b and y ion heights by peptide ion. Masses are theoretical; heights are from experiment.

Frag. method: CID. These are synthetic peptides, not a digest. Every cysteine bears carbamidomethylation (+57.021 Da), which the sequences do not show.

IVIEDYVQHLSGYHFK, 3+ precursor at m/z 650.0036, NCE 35
213.160, 21 (b2)
216.124, 1 (y3^2)
294.181, 2 (y2)
326.166, 5 (y5^2)
326.244, 5 (b3)
369.682, 1 (y6^2)
426.224, 1 (y7^2)
431.240, 2 (y3)
455.286, 3 (b4)
549.285, 5 (b9^2)
558.783, 2 (y9^2)
570.313, 3 (b5)
594.303, 3 (y4)
608.317, 8 (y10^2)
689.849, 11 (y11^2)
733.377, 2 (b6)
738.357, 8 (y6)
747.362, 50 (y12^2)
759.385, 1 (b13^2)
811.884, 100 (y13^2)
832.445, 2 (b7)
851.441, 4 (y7)
901.449, 3 (b15^2)
917.960, 33 (y15^2)
960.504, 1 (b8)
988.500, 2 (y8)
1097.563, 1 (b9)
1116.558, 1 (y9)
1210.647, 1 (b10)
1215.627, 1 (y10)
1297.679, 1 (b11)
1378.690, 1 (y11)
1493.717, 1 (y12)
1517.763, 1 (b13)

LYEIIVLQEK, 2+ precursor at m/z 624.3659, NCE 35
276.155, 10 (y2)
277.155, 34 (b2)
308.687, 1 (y5^2)
365.229, 1 (y6^2)
404.214, 55 (y3)
406.197, 43 (b3)
486.292, 5 (y8^2)
517.298, 67 (y4)
519.281, 58 (b4)
567.824, 4 (y9^2)
616.366, 84 (y5)
632.365, 12 (b5)
729.451, 85 (y6)
731.434, 60 (b6)
842.535, 53 (y7)
844.518, 73 (b7)
971.577, 100 (y8)
972.576, 35 (b8)
1101.619, 8 (b9)
1134.641, 4 (y9)

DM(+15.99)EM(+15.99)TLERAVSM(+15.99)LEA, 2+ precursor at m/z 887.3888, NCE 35
263.070, 1 (b2)
332.182, 2 (y3)
392.112, 1 (b3)
479.217, 1 (y4)
511.253, 1 (y9^2)
519.715, 1 (b8^2)
539.148, 1 (b4)
555.234, 1 (b9^2)
566.249, 8 (y5)
604.768, 3 (b10^2)
618.319, 1 (y11^2)
640.195, 1 (b5)
648.284, 1 (b11^2)
665.317, 2 (y6)
721.802, 14 (b12^2)
736.355, 1 (y7)
753.279, 3 (b6)
756.358, 1 (y13^2)
778.344, 26 (b13^2)
829.875, 24 (y14^2)
842.865, 100 (b14^2)
892.456, 1 (y8)
1021.498, 1 (y9)
1038.423, 2 (b8)
1109.460, 4 (b9)
1134.582, 1 (y10)
1208.529, 32 (b10)
1235.630, 1 (y11)
1295.561, 4 (b11)
1382.665, 1 (y12)
1442.596, 6 (b12)
1511.708, 1 (y13)
1555.680, 1 (b13)
1684.723, 1 (b14)

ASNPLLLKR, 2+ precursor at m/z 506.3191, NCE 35
159.076, 2 (b2)
175.119, 10 (y1)
265.195, 1 (y4^2)
273.119, 4 (b3)
303.214, 12 (y2)
321.737, 2 (y5^2)
370.172, 55 (b4)
370.263, 55 (y6^2)
416.298, 24 (y3)
427.285, 77 (y7^2)
470.801, 28 (y8^2)
483.256, 7 (b5)
529.382, 24 (y4)
596.340, 3 (b6)
642.466, 10 (y5)
709.424, 4 (b7)
739.519, 100 (y6)
837.519, 3 (b8)
853.562, 7 (y7)
940.594, 1 (y8)

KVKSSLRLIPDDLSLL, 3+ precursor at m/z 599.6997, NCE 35
228.171, 1 (b2)
245.186, 4 (y2)
322.211, 1 (b6^2)
332.218, 1 (y3)
356.266, 1 (b3)
400.261, 1 (b7^2)
443.298, 1 (b4)
445.302, 1 (y4)
513.345, 10 (b9^2)
530.330, 1 (b5)
560.329, 1 (y5)
561.872, 1 (b10^2)
577.843, 1 (y10^2)
619.385, 1 (b11^2)
634.385, 1 (y11^2)
643.414, 1 (b6)
675.356, 1 (y6)
676.898, 5 (b12^2)
677.901, 1 (y12^2)
721.417, 1 (y13^2)
733.440, 18 (b13^2)
772.409, 4 (y7)
776.956, 34 (b14^2)
785.464, 1 (y14^2)
799.515, 1 (b7)
833.499, 100 (b15^2)
834.998, 16 (y15^2)
885.493, 1 (y8)
912.599, 1 (b8)
998.577, 1 (y9)
1025.683, 1 (b9)

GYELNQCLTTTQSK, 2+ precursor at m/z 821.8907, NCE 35
234.145, 3 (y2)
350.135, 20 (b3)
362.203, 13 (y3)
463.219, 57 (b4)
463.251, 57 (y4)
533.763, 2 (y9^2)
564.299, 62 (y5)
577.262, 11 (b5)
590.785, 5 (y10^2)
647.327, 31 (y11^2)
665.346, 85 (y6)
705.320, 21 (b6)
711.848, 30 (y12^2)
778.430, 39 (y7)
793.380, 1 (y13^2)
865.351, 9 (b7)
938.461, 95 (y8)
978.435, 28 (b8)
1066.520, 58 (y9)
1079.483, 24 (b9)
1180.530, 100 (b10)
1180.563, 100 (y10)
1281.578, 9 (b11)
1293.647, 29 (y11)
1409.637, 16 (b12)
1422.689, 3 (y12)
1496.669, 6 (b13)

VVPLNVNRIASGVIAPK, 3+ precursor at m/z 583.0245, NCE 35
199.144, 4 (b2)
244.166, 1 (y2)
264.181, 1 (y5^2)
296.197, 1 (b3)
315.203, 1 (y3)
336.208, 1 (y7^2)
409.281, 1 (b4)
428.269, 1 (y9^2)
428.287, 1 (y4)
446.772, 1 (b8^2)
503.314, 2 (b9^2)
506.319, 1 (y10^2)
523.324, 1 (b5)
527.355, 1 (y5)
538.832, 7 (b10^2)
563.341, 3 (y11^2)
612.875, 1 (y12^2)
622.392, 1 (b6)
660.393, 2 (b13^2)
669.896, 3 (y13^2)
671.409, 4 (y7)
716.935, 3 (b14^2)
726.438, 2 (y14^2)
736.435, 1 (b7)
742.446, 4 (y8)
752.454, 6 (b15^2)
774.965, 100 (y15^2)
824.499, 1 (y16^2)
855.530, 1 (y9)
892.536, 1 (b8)
1005.620, 1 (b9)
1076.657, 1 (b10)
1125.674, 1 (y11)
1220.711, 1 (b12)

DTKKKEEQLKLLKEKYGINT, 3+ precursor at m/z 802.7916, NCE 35
234.108, 1 (y2)
237.140, 1 (b4^2)
301.187, 1 (b5^2)
345.177, 3 (b3)
347.193, 1 (y3)
348.190, 1 (y6^2)
404.214, 1 (y4)
412.711, 1 (y7^2)
430.230, 1 (b7^2)
473.272, 9 (b4)
476.759, 2 (y8^2)
533.301, 3 (y9^2)
550.801, 20 (b9^2)
567.277, 8 (y5)
589.843, 5 (y10^2)
601.367, 7 (b5)
614.848, 21 (b10^2)
653.890, 22 (y11^2)
671.390, 61 (b11^2)
695.372, 19 (y6)
710.432, 15 (y12^2)
727.932, 52 (b12^2)
774.461, 13 (y13^2)
791.980, 29 (b13^2)
824.415, 38 (y7)
838.983, 9 (y14^2)
856.501, 20 (b14^2)
859.452, 9 (b7)
920.549, 17 (b15^2)
952.510, 50 (y8)
967.552, 100 (y16^2)
987.511, 7 (b8)
1002.080, 23 (b16^2)
1030.591, 16 (b17^2)
1031.599, 50 (y17^2)
1065.594, 40 (y9)
1087.133, 81 (b18^2)
1095.646, 8 (y18^2)
1100.595, 15 (b9)
1144.155, 3 (b19^2)
1146.170, 1 (y19^2)
1178.678, 29 (y10)
1228.690, 7 (b10)
1306.773, 5 (y11)
1341.774, 3 (b11)
1419.857, 1 (y12)
1454.858, 3 (b12)
1547.916, 1 (y13)
1582.953, 1 (b13)
1676.958, 1 (y14)
1711.995, 1 (b14)
1806.001, 1 (y15)

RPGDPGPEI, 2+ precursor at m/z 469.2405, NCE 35
132.102, 1 (y1)
254.161, 10 (b2)
261.145, 1 (y2)
262.135, 1 (b5^2)
290.646, 1 (b6^2)
311.183, 1 (b3)
339.172, 11 (b7^2)
358.197, 15 (y3)
403.693, 100 (b8^2)
415.219, 1 (y4)
426.210, 77 (b4)
512.271, 65 (y5)
523.262, 2 (b5)
580.284, 29 (b6)
627.298, 1 (y6)
677.337, 1 (b7)
684.320, 3 (y7)
781.373, 1 (y8)
806.379, 44 (b8)

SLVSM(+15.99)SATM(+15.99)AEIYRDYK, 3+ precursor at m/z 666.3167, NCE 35
201.123, 4 (b2)
213.105, 1 (y3^2)
300.192, 4 (b3)
310.176, 6 (y2)
387.224, 2 (b4)
425.203, 1 (y3)
429.229, 1 (y6^2)
493.751, 1 (y7^2)
529.269, 1 (y8^2)
534.259, 2 (b5)
581.304, 1 (y4)
621.291, 2 (b6)
653.311, 4 (y10^2)
688.829, 4 (y11^2)
692.328, 1 (b7)
732.345, 16 (y12^2)
744.367, 4 (y5)
786.873, 1 (b14^2)
793.376, 1 (b8)
805.863, 15 (y13^2)
844.387, 12 (b15^2)
849.379, 96 (y14^2)
857.452, 1 (y6)
898.913, 100 (y15^2)
925.919, 1 (b16^2)
940.411, 1 (b9)
955.455, 1 (y16^2)
986.494, 1 (y7)
1011.449, 1 (b10)
1057.531, 1 (y8)
1140.491, 1 (b11)
1204.567, 1 (y9)
1253.575, 1 (b12)
1416.639, 1 (b13)